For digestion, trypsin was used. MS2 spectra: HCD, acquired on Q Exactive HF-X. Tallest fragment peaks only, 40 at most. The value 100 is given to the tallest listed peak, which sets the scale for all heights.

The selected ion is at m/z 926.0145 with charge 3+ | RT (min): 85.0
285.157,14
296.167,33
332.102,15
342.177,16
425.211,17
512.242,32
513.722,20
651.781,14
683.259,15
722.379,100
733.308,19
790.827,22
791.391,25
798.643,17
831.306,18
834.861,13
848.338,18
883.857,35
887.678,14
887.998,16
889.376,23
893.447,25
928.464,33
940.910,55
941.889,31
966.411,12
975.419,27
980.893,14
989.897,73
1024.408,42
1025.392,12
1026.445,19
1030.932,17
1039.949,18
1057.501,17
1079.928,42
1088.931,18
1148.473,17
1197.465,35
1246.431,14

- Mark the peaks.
  - 296.167: y(2) +DR(+6.02)
- 425.211: y(3) +E
- 512.242: y(4) +S
- 722.379: y(6) +PL
- 889.376: y(7) +S(+79.97)
- 1026.445: y(8) +H
- 513.722: y(8)++
- 651.781: y(10)++ +FE
- 733.308: y(11)++ +Y
- 790.827: y(12)++ +D
- 848.338: y(13)++ +D
- 883.857: y(14)++ +A
- 989.897: y(16)++ +PD
- 1246.431: y(20)++
- 285.157: b(3) +GLN
- 342.177: b(4) +G
- 791.391: y(7)-H3PO4
- 928.464: y(8)-H3PO4
- 1057.501: y(9)-H3PO4
- 834.861: y(14)-H3PO4++
- 940.910: y(16)-H3PO4++
- 980.893: y(16)-H2O++
- 1024.408: y(17)-H3PO4++
- 1088.931: y(18)-H3PO4++
- 1197.465: y(20)-H3PO4++
- 332.102: int NGC(+57.02)

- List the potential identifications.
  GLNGC(+57.02)ES(+79.97)PDADDYFEHS(+79.97)PLSEDR(+6.02) 0.99